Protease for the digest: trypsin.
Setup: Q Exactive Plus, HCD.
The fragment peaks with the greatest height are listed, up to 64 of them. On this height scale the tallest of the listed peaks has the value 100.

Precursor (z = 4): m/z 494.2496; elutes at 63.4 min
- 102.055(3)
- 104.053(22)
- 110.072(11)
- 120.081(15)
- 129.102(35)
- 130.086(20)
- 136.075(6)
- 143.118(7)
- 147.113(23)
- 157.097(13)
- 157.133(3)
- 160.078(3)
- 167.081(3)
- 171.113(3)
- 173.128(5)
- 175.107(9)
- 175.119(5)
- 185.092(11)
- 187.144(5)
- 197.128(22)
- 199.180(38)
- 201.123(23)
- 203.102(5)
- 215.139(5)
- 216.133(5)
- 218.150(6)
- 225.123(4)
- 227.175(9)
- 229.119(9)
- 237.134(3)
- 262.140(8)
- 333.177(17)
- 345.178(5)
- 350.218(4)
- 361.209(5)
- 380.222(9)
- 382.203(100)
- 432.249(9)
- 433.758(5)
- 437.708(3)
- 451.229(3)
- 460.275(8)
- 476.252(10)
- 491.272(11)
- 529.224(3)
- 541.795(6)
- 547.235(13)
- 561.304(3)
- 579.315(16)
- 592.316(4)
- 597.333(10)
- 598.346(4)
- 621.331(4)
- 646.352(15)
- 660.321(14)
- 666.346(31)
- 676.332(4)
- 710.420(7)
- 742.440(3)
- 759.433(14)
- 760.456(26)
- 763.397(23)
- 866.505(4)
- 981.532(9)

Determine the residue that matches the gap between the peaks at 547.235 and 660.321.
A gap of 113.086 fits leucine or isoleucine (L/I), residue mass 113.084.

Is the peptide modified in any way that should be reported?
Yes, as follows: deamidation on N10.

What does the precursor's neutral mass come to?
1972.969 Da [(m/z − 1.00728) × 4].

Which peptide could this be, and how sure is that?
SKESDIMTTN(deam)GVIHVVDK
Match probability: 0.99
Close rivals: none close

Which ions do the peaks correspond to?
{"102.055": "Imm-E", "104.053": "Imm-M", "110.072": "Imm-H", "129.102": "y1-H2O", "130.086": "y1-NH3", "147.113": "y1", "216.133": "b2", "262.140": "y2", "345.178": "b3", "350.218": "internal-VIH", "361.209": "y3", "433.758": "y8 2+", "437.708": "b8-H2O 2+", "451.229": "internal-HVVD", "460.275": "y4", "491.272": "y9 2+", "529.224": "b5-H2O", "541.795": "y10 2+", "547.235": "b5", "579.315": "y5-H2O", "592.316": "y11 2+", "597.333": "y5", "660.321": "b6", "710.420": "y6", "866.505": "y8", "981.532": "y9"}

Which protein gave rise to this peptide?
Periostin (POSTN, Q15063), residues 609 to 626.